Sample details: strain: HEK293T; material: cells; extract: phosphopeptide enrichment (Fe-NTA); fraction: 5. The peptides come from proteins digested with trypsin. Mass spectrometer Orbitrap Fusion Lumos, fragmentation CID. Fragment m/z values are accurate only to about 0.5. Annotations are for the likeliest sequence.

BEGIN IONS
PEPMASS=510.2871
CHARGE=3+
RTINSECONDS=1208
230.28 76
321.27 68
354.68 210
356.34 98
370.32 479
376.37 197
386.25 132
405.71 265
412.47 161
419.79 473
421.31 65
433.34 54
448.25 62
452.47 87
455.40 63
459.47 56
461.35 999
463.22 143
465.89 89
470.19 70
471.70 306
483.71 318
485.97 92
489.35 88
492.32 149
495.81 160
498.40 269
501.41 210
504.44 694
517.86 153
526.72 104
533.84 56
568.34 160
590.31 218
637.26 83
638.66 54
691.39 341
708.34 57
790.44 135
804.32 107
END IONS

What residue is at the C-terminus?
Lysine, symbol K.

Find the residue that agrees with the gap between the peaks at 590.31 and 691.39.
A residue mass of 101.05, that of threonine (T), matches the observed gap of 101.08.

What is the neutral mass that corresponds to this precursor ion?
M = (m/z − 1.00728) × 3 = 1527.839 Da.

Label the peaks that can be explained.
376.37 is y1 +K[+229.1629] | 590.31 is y3 +LT | 691.39 is y4 +T | 790.44 is y5 +V | 386.25 is b1 +[+229.1629]-R | 370.32 is b4++ +S[+79.9663]GE | 419.79 is b5++ +V | 470.19 is b6++ +T | 526.72 is b7++ +L | 321.27 is b4-H3PO4++ | 421.31 is b6-H3PO4++ | 461.35 is b6-H2O++ | 517.86 is b7-H2O++ | 568.34 is b8-H2O++ | 504.44 is p-H2O+++

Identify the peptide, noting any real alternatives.
- [+229.1629]-RS[+79.9663]GEVTLTK[+229.1629] (confidence 0.99)

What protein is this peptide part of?
Histone-lysine N-methyltransferase EHMT2 (EHMT2, Q96KQ7), residues 245 to 253.